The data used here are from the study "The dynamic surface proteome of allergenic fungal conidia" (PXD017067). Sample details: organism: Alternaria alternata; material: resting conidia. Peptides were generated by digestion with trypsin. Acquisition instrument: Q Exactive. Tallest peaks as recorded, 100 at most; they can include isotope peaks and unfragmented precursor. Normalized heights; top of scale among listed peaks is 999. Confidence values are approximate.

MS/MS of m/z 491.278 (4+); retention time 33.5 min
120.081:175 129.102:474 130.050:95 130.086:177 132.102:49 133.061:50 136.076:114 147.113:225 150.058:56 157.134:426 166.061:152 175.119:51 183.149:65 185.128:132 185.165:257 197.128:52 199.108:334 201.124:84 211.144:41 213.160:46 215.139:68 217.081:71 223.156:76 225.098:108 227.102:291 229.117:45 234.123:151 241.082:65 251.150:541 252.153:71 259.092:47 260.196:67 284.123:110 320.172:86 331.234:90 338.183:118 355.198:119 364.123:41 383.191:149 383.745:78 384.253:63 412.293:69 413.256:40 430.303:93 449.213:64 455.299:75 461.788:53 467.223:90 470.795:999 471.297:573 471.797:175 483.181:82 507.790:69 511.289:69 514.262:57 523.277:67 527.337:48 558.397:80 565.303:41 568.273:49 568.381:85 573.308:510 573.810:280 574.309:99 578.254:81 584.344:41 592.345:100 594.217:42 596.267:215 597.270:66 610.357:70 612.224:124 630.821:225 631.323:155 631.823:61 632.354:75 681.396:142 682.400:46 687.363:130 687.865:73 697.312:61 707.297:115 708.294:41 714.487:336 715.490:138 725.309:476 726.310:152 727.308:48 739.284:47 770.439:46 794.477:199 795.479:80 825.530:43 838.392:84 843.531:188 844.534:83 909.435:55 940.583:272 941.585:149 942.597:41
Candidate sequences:
1. IHSEEELAIPEGVKVAIK (0.99)
Mods: none
Elemental formula: C88H148N22O28
Calculated monoisotopic mass: 1961.0833 Da
Matched intensity: 65%
Backbone bonds with an ion: 15 of 17
From protein: Ribosomal protein L6 (AA0117_g6418, A0A177DJV1)
Position in protein: 4-21
Specificity: one end was not made by the enzyme
Interpreted peaks:
  147.113 y1
  260.196 y2
  331.234 y3
  430.303 y4
  558.397 y5
  714.487 y7
  843.531 y8
  940.583 y9
  470.795 y9^2+
  527.337 y10^2+
  251.150 b2
  338.183 b3
  467.223 b4
  596.267 b5
  725.309 b6
  838.392 b7
  909.435 b8
  129.102 y1-H2O
  130.086 y1-NH3
  412.293 y4-H2O
  461.788 y9-H2O^2+
  320.172 b3-H2O
  449.213 b4-H2O
  578.254 b5-H2O
  707.297 b6-H2O
  223.156 a2
  568.273 a5
  697.312 a6
  157.134 int(LA-CO)
  183.149 int(IP-CO)
  185.128 int(LA)
  199.108 int(PE-CO)
  211.144 int(IP)
  217.081 int(SE)
  225.098 int(HS)
  227.102 int(PE)
  241.082 int(EE-H2O)
  259.092 int(EE)
  284.123 int(PEG)
  383.191 int(PEGV)
  483.181 int(HSEE)
  511.289 int(PEGVK)
  610.357 int(PEGVKV)
  252.153 b2 iso1
  471.297 y9^2+ iso1
  471.797 y9^2+ iso2
  597.270 b5 iso1
  708.294 b6-H2O iso1
  715.490 y7 iso1
  726.310 b6 iso1
  727.308 b6 iso2
  844.534 y8 iso1
  941.585 y9 iso1